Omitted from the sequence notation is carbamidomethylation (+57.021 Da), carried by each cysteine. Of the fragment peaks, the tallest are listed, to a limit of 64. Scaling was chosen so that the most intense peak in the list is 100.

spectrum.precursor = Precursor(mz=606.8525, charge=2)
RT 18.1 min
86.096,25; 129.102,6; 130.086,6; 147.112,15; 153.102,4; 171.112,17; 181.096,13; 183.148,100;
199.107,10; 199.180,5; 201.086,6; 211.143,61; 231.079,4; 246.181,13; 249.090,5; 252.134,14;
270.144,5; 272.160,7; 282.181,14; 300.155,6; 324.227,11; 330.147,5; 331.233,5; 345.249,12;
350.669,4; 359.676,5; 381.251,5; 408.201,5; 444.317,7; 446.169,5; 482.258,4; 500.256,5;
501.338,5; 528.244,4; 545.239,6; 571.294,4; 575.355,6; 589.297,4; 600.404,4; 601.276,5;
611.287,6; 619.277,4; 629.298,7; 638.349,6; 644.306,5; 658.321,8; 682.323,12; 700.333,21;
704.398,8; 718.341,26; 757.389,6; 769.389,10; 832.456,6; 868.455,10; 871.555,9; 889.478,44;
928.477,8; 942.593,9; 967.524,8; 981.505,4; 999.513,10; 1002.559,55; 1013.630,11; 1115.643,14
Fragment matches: 86.096 is imm(L/I) | 129.102 is y1-H2O | 130.086 is y1-NH3 | 147.112 is y1 | 171.112 is int LG | 183.148 is a2 | 211.143 is b2 | 246.181 is y2 | 324.227 is b3 | 345.249 is y3 | 381.251 is b4 | 444.317 is y4 | 446.169 is int GQEM | 575.355 is y5 | 638.349 is b6 | 704.398 is y6 | 769.389 is b7 | 832.456 is y7 | 868.455 is b8 | 889.478 is y8 | 967.524 is b9 | 1002.559 is y9 | 1115.643 is y10
Best hit: PLLGQEMVVVK
Assignment confidence: confident, 99%
Modifications: none | Formula: C55H97N13O15S | Mass error: -3.6 ppm | Bonds covered: 10 of 10 | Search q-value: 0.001 | Source protein: S-layer protein (slp, Q6M088) | Protein's organism: Methanococcus maripaludis | Cleavage: one end was not made by the enzyme

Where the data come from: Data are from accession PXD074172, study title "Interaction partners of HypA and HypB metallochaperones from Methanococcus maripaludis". Derived from Methanococcus maripaludis. Experimental condition: material: Strep-Tactin affinity-purified protein complexes. For digestion, trypsin was used. Tandem mass spectra were obtained on Orbitrap Fusion Lumos.